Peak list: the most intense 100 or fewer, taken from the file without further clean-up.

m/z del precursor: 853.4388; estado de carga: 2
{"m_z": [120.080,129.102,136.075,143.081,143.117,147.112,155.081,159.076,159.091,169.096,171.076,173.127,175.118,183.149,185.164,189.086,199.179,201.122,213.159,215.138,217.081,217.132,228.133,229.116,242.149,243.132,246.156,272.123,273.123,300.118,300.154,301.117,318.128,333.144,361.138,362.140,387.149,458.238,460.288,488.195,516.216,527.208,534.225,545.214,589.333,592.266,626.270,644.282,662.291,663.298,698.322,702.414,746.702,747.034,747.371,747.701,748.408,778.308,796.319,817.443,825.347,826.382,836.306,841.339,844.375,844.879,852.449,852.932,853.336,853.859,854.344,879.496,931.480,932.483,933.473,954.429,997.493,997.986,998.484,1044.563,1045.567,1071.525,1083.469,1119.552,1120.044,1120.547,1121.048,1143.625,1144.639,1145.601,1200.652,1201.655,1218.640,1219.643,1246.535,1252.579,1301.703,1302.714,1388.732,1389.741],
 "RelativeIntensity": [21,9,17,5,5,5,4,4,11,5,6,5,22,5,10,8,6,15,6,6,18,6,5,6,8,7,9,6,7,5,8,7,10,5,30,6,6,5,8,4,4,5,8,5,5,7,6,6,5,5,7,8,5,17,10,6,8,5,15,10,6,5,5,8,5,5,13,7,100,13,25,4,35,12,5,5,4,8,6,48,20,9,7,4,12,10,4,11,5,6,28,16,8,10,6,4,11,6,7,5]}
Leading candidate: SETSTGVINDLETIAR
Confidence: 90%
Competing matches: nothing close
Mods: none | Formula: C70H120N20O29 | Precursor mass error: +5.9 ppm | Share of listed intensity explained: 33% | Bonds covered: 13 of 15 | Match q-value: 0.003 | Residues the ladder does not order: S1-E2, T13-I14
Ions assigned: 1044.563 y9; 931.480 y8; 1200.652 y11; 175.118 y1; 1045.567 y9 isotope; 217.081 b2; 1201.655 y11 isotope; 932.483 y8 isotope; 1301.703 y12; 1143.625 y10; 817.443 y7; 318.128 b3; 246.156 y2; 702.414 y6; 460.288 y4; 189.086 a2; 1388.732 y13; 644.282 b7-18; 1302.714 y12 isotope; 387.149 b4-18; 545.214 b6-18; 662.291 b7; 589.333 y5; 1389.741 y13 isotope; 300.118 b3-18; 488.195 b5-18

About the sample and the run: Sample details: organism: Synechococcus; treatment: cyanophage infection. Enzyme used for proteolysis: trypsin. Acquisition details: instrument Q Exactive, fragmentation HCD.